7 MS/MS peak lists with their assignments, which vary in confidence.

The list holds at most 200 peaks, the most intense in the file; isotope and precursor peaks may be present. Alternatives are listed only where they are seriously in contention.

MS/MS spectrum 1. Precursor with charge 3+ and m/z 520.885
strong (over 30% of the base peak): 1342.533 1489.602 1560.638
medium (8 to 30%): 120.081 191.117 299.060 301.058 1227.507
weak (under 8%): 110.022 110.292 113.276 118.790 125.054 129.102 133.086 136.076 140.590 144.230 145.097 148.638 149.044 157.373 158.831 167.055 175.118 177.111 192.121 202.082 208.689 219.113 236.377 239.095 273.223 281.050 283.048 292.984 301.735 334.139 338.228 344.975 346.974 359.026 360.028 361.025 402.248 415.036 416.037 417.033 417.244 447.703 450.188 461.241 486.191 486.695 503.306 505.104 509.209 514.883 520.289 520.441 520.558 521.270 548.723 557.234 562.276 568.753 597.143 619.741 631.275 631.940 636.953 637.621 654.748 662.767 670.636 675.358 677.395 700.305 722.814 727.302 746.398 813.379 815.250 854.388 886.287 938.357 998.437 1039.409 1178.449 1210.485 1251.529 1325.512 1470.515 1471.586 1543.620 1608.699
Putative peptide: AFDNDVDALC[Carbamidomethyl]NLR, carrying a calcium ion in place of two protons (+37.947 Da) at an undetermined site
Assignment confidence: 90%
Ions assigned:
175.12: y1+
402.25: y3+
562.28: y4+
675.36: y5+
746.40: y6+
450.19: y7++
998.44: y8+
557.23: y9++
1227.51: y10+
1342.53: y11+
1489.60: y12+
219.11: b2+
334.14: b3+
815.25: b7+
886.29: b8+
548.72: y9-NH3++
1210.49: y10-NH3+
1325.51: y11-NH3+
662.77: y11-H2O++
1471.59: y12-H2O+
191.12: a2+
514.88: prec-H2O+++
1560.64: prec+
120.08: immonium F
192.12: a2+ 13C

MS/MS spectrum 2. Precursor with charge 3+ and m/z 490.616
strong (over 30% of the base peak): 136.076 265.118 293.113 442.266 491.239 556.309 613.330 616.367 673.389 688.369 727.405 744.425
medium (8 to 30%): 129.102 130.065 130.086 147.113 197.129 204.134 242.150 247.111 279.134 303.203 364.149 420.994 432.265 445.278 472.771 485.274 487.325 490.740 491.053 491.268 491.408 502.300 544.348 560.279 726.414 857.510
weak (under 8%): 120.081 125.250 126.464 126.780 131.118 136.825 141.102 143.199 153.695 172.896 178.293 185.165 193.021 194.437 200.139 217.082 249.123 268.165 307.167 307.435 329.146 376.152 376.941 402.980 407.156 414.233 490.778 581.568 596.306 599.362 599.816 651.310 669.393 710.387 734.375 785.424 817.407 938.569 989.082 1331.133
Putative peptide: [Carbamidomethyl]-KVEAQLQELQVK
Assignment confidence: 50%
Other possibilities: K[Carbamidomethyl]VEAQLQELQVK, 10%; KVE[Carbamidomethyl]AQLQELQVK, 10%
The peaks do not settle the modification site.
Ions assigned (top candidate):
147.11: y1+
487.33: y4+
616.37: y5+
744.43: y6+
857.51: y7+
414.23: b3+
485.27: b4+
613.33: b5+
307.17: b5++
726.41: b6+
129.10: y1-H2O+
130.09: y1-NH3+
727.41: y6-NH3+
268.17: b2-NH3+
596.31: b5-NH3+
329.15: int EAQ

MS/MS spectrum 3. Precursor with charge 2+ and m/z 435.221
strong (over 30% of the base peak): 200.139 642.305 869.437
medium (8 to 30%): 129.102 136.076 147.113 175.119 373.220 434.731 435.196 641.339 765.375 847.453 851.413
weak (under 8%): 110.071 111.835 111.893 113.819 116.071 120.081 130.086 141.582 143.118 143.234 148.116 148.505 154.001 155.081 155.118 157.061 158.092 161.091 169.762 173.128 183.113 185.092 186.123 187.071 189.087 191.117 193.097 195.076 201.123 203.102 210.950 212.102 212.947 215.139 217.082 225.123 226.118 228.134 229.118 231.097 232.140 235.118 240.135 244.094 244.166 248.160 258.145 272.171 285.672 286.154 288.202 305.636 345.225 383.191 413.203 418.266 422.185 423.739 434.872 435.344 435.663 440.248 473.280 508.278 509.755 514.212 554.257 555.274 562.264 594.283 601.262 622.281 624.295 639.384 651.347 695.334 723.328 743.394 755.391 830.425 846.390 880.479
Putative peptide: NLSDVATK with a sodium ion in place of a proton (+21.982 Da); the site is not settled
Assignment confidence: 90%
Ions assigned:
147.11: y1+
248.16: y2+
418.27: y4+
555.27: y5+
642.31: y6+
755.39: y7+
228.13: b2+
622.28: b6+
723.33: b7+
129.10: y1-H2O+
130.09: y1-NH3+
201.12: y4-NH3++
624.30: y6-H2O+
200.14: a2+
594.28: a6+
695.33: a7+
869.44: prec+
148.12: y1+ 13C

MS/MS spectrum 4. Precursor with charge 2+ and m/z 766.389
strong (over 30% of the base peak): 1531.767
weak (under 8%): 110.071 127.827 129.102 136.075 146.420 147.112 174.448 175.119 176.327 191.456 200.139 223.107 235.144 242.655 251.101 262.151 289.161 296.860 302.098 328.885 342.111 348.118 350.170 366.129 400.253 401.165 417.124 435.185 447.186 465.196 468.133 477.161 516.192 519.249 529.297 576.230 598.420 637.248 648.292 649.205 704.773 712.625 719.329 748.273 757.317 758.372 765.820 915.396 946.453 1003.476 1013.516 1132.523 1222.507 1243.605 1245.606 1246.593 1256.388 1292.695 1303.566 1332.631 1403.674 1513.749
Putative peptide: KASLEGNLAETENR
Assignment confidence: 90%
Theoretical neutral mass: 1530.7638 Da
Matched intensity: 77%
Backbone bonds with an ion: 11 of 13
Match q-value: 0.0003
Ions assigned:
175.12: y1+
289.16: y2+
519.25: y4+
648.29: y5+
719.33: y6+
946.45: y8+
1003.48: y9+
1132.52: y10+
1245.61: y11+
1332.63: y12+
1403.67: y13+
200.14: b2+
400.25: b4+
529.30: b5+
1013.52: b10+
1243.61: b12+
1531.77: prec+

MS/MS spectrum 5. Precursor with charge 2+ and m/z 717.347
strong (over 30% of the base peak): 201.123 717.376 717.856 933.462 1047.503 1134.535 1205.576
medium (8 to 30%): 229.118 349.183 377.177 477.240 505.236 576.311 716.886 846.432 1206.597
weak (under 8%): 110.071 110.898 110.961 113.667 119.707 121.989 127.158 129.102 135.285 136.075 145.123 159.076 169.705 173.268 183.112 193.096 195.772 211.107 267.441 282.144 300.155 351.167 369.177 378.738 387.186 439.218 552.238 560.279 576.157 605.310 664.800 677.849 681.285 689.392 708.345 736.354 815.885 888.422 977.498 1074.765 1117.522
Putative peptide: EVASNS[Formyl]ELVQSSR
Assignment confidence: 30%
Ions assigned:
349.18: y3+
477.24: y4+
576.31: y5+
689.39: y6+
933.46: y8+
1047.50: y9+
1134.54: y10+
1205.58: y11+
229.12: b2+
300.16: b3+
387.19: b4+
211.11: b2-H2O+
282.14: b3-H2O+
369.18: b4-H2O+
201.12: a2+
708.35: prec-H2O++
159.08: int AS

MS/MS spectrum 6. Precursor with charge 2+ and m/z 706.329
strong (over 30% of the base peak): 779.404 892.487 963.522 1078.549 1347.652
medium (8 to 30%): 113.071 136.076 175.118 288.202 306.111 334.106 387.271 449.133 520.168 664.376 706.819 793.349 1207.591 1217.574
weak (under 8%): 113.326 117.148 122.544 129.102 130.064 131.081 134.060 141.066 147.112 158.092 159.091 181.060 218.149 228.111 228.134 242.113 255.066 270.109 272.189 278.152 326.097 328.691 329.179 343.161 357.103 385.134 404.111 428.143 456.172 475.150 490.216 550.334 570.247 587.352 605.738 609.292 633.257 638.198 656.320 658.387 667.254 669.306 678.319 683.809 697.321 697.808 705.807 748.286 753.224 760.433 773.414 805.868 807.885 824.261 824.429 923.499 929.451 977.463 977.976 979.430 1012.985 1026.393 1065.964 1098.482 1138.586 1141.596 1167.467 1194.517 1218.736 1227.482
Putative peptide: [Carbamidomethyl]-M[Oxidation]EDALDNYVIR
Assignment confidence: 85%
Theoretical neutral mass: 1410.6449 Da
Matched intensity: 61%
Backbone bonds with an ion: 10 of 10
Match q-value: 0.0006
Ions assigned:
175.12: y1+
288.20: y2+
387.27: y3+
550.33: y4+
664.38: y5+
779.40: y6+
892.49: y7+
963.52: y8+
1078.55: y9+
1207.59: y10+
334.11: b2+
449.13: b3+
520.17: b4+
633.26: b5+
748.29: b6+
158.09: y1-NH3+
270.11: b2-CH4SO+
385.13: b3-CH4SO+
456.17: b4-CH4SO+
306.11: a2+
697.32: prec-H2O++
343.16: int LDN
136.08: immonium Y

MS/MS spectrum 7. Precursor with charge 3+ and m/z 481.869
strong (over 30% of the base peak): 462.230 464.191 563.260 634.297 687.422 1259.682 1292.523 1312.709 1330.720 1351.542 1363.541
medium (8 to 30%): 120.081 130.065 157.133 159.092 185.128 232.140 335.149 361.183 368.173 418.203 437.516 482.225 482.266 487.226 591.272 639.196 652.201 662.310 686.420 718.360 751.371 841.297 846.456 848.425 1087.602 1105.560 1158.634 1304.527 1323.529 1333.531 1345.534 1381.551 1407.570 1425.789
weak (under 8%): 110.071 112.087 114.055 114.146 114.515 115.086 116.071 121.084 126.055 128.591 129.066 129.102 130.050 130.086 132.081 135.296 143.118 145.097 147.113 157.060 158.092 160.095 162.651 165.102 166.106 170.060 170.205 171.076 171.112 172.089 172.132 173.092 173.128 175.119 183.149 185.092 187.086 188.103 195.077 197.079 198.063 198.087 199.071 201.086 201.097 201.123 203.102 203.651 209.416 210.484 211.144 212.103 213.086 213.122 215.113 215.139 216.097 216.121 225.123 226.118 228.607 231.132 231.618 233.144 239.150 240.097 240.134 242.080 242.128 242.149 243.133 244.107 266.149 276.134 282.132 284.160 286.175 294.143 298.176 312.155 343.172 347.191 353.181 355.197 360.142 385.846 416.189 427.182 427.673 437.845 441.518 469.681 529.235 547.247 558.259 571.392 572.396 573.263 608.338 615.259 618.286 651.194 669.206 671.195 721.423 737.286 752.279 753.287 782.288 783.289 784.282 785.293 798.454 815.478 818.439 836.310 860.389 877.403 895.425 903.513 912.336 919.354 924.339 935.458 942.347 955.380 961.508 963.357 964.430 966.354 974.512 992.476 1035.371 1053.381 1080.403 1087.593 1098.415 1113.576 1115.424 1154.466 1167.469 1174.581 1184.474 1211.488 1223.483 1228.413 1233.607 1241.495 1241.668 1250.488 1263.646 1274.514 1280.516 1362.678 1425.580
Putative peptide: QSLEASLAETEGR + an iron(III) ion in place of three protons (+52.911 Da) (site open)
Assignment confidence: 40%
Ions assigned:
175.12: y1+
232.14: y2+
361.18: y3+
462.23: y4+
231.62: y4++
591.27: y5+
662.31: y6+
1115.42: y10+
216.10: b2+
669.21: b6+
782.29: b7+
158.09: y1-NH3+
215.11: y2-NH3+
343.17: y3-H2O+
172.09: y3-H2O++
573.26: y5-H2O+
198.09: b2-H2O+
199.07: b2-NH3+
312.16: b3-NH3+
651.19: b6-H2O+
188.10: a2+
112.09: immonium R-NH3
233.14: y2+ 13C

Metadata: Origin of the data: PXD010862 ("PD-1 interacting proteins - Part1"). Source species: Mus musculus. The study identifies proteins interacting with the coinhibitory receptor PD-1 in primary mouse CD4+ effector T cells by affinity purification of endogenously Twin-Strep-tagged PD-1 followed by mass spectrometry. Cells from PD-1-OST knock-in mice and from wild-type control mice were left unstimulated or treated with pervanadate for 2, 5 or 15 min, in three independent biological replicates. Enzymatic digestion was performed using trypsin. Measurements were performed with Orbitrap Fusion Lumos as the instrument. Charge deconvolution was applied to those fragments whose charge was readable.